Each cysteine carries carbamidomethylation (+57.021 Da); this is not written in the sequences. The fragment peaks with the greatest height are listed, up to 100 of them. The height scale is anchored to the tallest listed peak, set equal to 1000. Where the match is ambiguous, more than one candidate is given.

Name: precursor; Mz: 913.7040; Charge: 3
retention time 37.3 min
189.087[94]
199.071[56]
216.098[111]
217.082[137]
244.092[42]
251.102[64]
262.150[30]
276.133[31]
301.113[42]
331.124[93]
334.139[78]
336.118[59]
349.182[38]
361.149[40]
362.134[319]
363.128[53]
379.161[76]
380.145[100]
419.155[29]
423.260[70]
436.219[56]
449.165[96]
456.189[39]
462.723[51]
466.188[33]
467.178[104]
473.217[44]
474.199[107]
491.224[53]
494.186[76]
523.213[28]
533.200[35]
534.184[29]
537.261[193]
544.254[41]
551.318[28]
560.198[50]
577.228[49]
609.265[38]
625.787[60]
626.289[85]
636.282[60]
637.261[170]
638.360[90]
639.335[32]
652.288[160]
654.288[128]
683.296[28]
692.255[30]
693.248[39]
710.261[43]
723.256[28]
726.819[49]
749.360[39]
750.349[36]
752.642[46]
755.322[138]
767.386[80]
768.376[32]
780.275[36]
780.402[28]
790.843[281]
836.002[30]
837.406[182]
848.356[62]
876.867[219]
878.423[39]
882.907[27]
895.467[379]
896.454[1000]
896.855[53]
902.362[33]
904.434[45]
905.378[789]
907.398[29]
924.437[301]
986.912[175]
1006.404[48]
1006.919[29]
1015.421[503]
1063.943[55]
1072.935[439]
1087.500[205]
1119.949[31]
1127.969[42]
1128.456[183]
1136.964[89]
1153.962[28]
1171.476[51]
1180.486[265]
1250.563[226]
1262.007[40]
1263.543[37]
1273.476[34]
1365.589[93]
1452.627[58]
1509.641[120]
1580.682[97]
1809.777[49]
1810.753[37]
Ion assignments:
mz,ion
262.150,y2
349.182,y3
436.219,y4
537.261,y5
652.288,y6
837.406,y8
924.437,y9
462.723,y9++
1087.500,y10
544.254,y10++
1250.563,y11
625.787,y11++
1365.589,y12
683.296,y12++
1452.627,y13
726.819,y13++
1509.641,y14
755.322,y14++
1580.682,y15
790.843,y15++
848.356,y16++
876.867,y17++
905.378,y18++
986.912,y19++
1015.421,y20++
1072.935,y21++
1136.964,y22++
1180.486,y23++
1262.007,y24++
217.082,b2
380.145,b3
467.178,b4
710.261,b6
1128.456,y22-NH3++
1171.476,y23-H2O++
199.071,b2-H2O
362.134,b3-H2O
449.165,b4-H2O
577.228,b5-H2O
692.255,b6-H2O
189.087,a2
216.098,SQ internal
244.092,QD internal
251.102,YS internal
301.113,QDG internal
331.124,SQD internal
336.118,DGY internal
361.149,YSQ-H2O internal
379.161,YSQ internal
494.186,YSQD internal
626.289,y11++ isotope
Matches:
#1 DTYSQDGYGGDAGSDYYSGKDTSSSR	near certain
PTMs: none | Molecular formula: C112H159N31O50 | Monoisotopic mass: 2738.0852 Da | Error: +1.8 ppm | Share of listed intensity explained: 66% | Cleavages seen: 22 of 25 | Neutral mass: 2738.090 Da

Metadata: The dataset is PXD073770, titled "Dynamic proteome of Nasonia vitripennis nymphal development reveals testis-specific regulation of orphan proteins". The sample under study is from Nasonia vitripennis. Digestion: trypsin. Instrument of acquisition: Q Exactive HF.